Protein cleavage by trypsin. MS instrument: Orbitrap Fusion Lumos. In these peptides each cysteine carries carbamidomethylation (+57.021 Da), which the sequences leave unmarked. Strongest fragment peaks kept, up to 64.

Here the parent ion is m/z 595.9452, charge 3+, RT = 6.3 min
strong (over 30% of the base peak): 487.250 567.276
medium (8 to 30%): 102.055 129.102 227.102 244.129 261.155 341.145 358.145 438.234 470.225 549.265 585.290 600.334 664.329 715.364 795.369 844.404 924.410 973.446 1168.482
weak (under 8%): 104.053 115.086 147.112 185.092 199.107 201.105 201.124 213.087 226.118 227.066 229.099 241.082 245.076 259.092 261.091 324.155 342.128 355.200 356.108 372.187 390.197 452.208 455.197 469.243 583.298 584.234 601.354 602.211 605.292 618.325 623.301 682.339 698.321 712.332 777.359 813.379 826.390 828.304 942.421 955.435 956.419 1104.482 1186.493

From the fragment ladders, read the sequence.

Precursor record: m/z 595.9452 | charge 3+ | neutral mass 1784.814 Da.

y series | from C-terminus | start H2O + H+ (19.018):
y1 147.112: +128.094 = K
y2 261.155: +114.043 = N
y3 390.197: +129.042 = E
y4 487.250: +97.053 = P
y5 600.334: +113.084 = L/I
y6 715.364: +115.030 = D
y7 844.404: +129.040 = E
y8 973.446: +129.042 = E
y9 1104.482: +131.036 = M
Taking the last y ion from MH+ leaves 681.34 = a gap, not read here

For the b series, read from the N-terminus and start from a proton (1.007):
b? 585.290: +584.283 = a gap, not read here
b? 682.339: +97.049 = P
b? 813.379: +131.040 = M
b? 942.421: +129.042 = E
b? 1186.493: +244.072 = a gap, perhaps D + E, or M(+15.99) + P

Combined: [584.283 Da]PMEEDLPENK. These steps give only the mass of each gap. Each L may be isoleucine.

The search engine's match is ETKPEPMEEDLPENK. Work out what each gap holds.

The gap of 584.283 is ETKPE, calculated 584.281.
Whole peptide: calculated 1784.814 Da, measured 1784.814.

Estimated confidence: very high, 99%
Peak assignments:
mz,ion
102.055,a1+
104.053,immonium M
129.102,y1-H2O+
147.112,y1+
199.107,internal-PE-CO
201.105,internal-PM-CO
213.087,b2-H2O+
227.066,internal-ED-H2O
227.102,internal-PE
229.099,internal-PM
241.082,internal-EE-H2O
244.129,y4++
245.076,internal-ED
259.092,internal-EE
261.091,internal-ME
261.155,y2+
324.155,internal-PEP
341.145,internal-PEN
355.200,internal-KPE
358.145,internal-EPM
372.187,y3-H2O+
390.197,y3+
438.234,b4-H2O+
455.197,internal-PEPM
469.243,y4-H2O+
470.225,y4-NH3+
487.250,y4+
567.276,b5-H2O+
584.234,internal-PEPME
585.290,b5+
600.334,y5+
602.211,internal-PMEED
664.329,b6-H2O+
682.339,b6+
715.364,y6+
795.369,b7-H2O+
813.379,b7+
826.390,y7-H2O+
844.404,y7+
924.410,b8-H2O+
942.421,b8+
955.435,y8-H2O+
956.419,y8-NH3+
973.446,y8+
1104.482,y9+
1168.482,b10-H2O+
1186.493,b10+